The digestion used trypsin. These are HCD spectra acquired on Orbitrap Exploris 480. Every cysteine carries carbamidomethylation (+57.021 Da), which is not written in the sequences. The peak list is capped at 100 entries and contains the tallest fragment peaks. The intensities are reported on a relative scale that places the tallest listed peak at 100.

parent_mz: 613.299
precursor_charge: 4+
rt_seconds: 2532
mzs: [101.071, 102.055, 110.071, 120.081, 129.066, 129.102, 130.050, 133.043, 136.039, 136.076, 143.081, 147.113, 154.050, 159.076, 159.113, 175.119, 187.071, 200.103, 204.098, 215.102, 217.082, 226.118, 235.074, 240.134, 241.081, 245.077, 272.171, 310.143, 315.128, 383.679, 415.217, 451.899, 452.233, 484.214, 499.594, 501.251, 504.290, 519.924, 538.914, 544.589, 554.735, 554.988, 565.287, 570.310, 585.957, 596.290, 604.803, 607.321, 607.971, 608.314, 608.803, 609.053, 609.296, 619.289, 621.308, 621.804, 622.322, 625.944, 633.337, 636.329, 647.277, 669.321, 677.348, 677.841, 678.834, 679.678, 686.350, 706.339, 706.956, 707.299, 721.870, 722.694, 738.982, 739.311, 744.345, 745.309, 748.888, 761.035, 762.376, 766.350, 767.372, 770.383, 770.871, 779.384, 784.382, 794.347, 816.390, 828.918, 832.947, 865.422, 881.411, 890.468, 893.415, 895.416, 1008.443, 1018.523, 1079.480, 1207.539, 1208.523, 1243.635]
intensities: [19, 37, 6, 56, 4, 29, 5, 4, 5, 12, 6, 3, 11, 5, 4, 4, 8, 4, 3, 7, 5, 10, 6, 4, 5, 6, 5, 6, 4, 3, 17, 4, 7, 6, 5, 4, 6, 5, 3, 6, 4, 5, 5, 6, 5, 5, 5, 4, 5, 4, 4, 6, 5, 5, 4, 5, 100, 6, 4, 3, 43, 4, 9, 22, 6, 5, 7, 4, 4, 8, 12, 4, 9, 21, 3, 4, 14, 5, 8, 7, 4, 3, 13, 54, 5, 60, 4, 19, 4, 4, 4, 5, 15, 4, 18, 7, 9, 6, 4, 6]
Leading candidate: [Gln->pyro-Glu]-QRESYFVDAQPQQKEEGSKGR (very high, 99%)
Modified residues: cyclisation to pyroglutamate on the N-terminus
Molecular formula: C104H160N32O37
Calculated mass: 2449.1622 Da
Explained intensity: 65%
Bond coverage: 13 of 20
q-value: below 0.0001
Neutral mass: 2449.167 Da
Order not fixed by the main ion series: Q1-S4, P11-Q12, G17-G20
Explained peaks:
mz,ion
622.322,y11(2+)
794.347,b6
120.081,immonium F
779.384,y14(2+)
647.277,b5
102.055,immonium E
677.841,y12-NH3(2+)
101.071,immonium Q
828.918,y15(2+)
1008.443,b8
415.217,y11(3+)
893.415,b7
770.871,y14-NH3(2+)
721.870,y13(2+)
136.076,immonium Y
226.118,internal QP
677.348,y12-H2O(2+)
1079.480,b9
762.376,y7
187.071,internal DA
766.350,a6
215.102,internal VD
1018.523,y9
686.350,y12(2+)
484.214,b4
1243.635,y11
504.290,y5
1207.539,b10
890.468,y8
519.924,y14(3+)
565.287,y10-NH3(2+)
217.082,internal ES
159.076,internal DA-CO
633.337,y6
865.422,a7
175.119,y1
315.128,internal DAQ
501.251,y9-NH3(2+)
200.103,internal AQ
770.383,y14-H2O(2+)